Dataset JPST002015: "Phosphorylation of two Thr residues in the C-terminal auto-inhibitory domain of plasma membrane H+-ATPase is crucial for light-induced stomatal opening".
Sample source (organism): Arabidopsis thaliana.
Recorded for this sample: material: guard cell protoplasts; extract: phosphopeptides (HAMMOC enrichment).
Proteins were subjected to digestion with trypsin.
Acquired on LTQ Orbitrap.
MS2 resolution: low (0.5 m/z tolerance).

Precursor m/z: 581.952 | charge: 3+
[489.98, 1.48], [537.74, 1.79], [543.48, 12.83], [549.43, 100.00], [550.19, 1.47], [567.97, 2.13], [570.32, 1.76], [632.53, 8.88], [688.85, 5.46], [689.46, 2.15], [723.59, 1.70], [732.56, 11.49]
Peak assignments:
p-H3PO4+++ 549.43
y12++ 732.56
y10++ 632.53
y11++ 688.85
y9++ 567.97
Candidate: S[Phospho]LSIERPTYTNLNR [likely, 65%] / SLS[Phospho]IERPTYTNLNR [unlikely, 25%]
Protein's organism: Arabidopsis thaliana; Observed mass: 1742.834 Da